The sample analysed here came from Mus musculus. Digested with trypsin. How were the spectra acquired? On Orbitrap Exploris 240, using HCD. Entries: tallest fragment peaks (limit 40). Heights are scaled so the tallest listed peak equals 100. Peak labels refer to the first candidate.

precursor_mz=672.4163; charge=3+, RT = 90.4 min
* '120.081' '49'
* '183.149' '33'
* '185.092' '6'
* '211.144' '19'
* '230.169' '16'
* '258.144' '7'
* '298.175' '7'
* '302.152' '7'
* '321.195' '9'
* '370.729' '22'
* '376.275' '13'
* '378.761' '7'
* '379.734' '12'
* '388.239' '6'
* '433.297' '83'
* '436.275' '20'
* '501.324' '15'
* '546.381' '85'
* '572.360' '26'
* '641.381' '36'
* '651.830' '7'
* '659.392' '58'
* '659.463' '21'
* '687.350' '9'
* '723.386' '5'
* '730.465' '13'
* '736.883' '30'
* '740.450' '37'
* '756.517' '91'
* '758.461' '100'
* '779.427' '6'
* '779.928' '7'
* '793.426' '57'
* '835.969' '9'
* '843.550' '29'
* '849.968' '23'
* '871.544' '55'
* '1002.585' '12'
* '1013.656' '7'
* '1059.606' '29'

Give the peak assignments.
PI-CO internal = 183.149; SP internal = 185.092; PI internal = 211.144; cleaved tag = 230.169; ASV internal = 258.144; LSP internal = 298.175; IMG internal = 302.152; y1 = 376.275; y5++ = 378.761; b2 = 388.239; y2 = 433.297; b3 = 501.324; y3 = 546.381; b4 = 572.360; b5-H2O = 641.381; b5 = 659.392; y4 = 659.463; a6 = 730.465; b6-H2O = 740.450; y5 = 756.517; b6 = 758.461; y6 = 843.550; b7 = 871.544; b8 = 1002.585; y8 = 1013.656; b9 = 1059.606

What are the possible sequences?
[+229.1629]-SALASVIMGLSPILGK[+229.1629]
Assignment confidence: confident, 99%